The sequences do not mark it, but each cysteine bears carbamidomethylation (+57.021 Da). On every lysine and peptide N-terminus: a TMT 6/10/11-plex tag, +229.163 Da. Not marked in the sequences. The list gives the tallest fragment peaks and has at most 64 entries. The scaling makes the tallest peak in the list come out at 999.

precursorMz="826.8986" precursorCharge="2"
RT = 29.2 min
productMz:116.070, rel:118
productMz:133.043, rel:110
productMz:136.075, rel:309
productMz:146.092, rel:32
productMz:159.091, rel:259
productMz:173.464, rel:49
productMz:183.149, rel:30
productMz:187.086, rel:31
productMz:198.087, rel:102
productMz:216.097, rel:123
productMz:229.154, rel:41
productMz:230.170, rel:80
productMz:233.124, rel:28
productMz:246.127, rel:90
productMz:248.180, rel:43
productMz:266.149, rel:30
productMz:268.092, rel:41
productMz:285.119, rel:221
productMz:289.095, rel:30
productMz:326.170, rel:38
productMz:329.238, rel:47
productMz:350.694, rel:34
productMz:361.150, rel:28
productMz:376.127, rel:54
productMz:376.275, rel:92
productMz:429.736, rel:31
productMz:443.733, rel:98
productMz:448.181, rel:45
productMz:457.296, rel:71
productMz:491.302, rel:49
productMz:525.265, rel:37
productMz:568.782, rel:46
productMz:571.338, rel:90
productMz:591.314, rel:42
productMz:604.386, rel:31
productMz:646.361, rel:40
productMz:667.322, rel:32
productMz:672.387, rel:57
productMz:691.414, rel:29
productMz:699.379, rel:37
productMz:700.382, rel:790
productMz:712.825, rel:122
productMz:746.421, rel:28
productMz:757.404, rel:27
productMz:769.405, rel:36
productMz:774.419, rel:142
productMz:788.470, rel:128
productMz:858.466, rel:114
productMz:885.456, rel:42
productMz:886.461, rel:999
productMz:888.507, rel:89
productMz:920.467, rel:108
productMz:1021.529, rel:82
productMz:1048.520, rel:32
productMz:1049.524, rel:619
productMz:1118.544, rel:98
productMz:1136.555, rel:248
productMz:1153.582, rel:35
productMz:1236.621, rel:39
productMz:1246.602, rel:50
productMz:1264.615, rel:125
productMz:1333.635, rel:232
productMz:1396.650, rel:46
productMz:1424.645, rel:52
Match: VQNEWYSQCIP
Assignment confidence: 99%
Close rivals: none found
Calculated mass: 1651.7867 Da | Backbone bonds with an ion: 10 of 10 | Protein's organism: Chaetomium thermophilum | Precursor neutral mass: 1651.783 Da
Fragment assignments:
y1 116.07
y2 229.15
b1 329.24
b2 457.30
b3 571.34
b4 700.38
b5 886.46
b6 1049.52
b7 1136.56
b8 1264.62
b9 1424.65
b7-H2O 1118.54
b8-H2O 1246.60
a4 672.39
a5 858.47
a6 1021.53
a8 1236.62
a9 1396.65
internal SQ-H2O 198.09
internal SQ 216.10
internal QC 289.10
internal SQC 376.13
Imm-C(cam) 133.04
Imm-Y 136.08
Imm-W 159.09
whole tag 230.17

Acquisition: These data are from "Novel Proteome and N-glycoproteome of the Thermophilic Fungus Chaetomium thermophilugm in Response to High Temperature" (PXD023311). The biological source of the sample is Thermochaetoides thermophila. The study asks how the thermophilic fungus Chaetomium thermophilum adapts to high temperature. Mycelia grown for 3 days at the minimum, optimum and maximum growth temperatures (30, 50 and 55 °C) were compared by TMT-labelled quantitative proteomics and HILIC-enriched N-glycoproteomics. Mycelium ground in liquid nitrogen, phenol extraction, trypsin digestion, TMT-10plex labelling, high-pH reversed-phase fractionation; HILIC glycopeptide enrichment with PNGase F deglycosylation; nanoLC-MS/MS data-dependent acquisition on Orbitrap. Recorded for this sample: strain: CGMCC 3.17990; material: mycelium; medium: CCM medium; time: 3 days growth; temperature: 30, 50 and 55 °C mixed in one TMT set; fraction: 17. The proteins were cleaved with trypsin. MS instrument: Q Exactive Plus | fragmentation: HCD.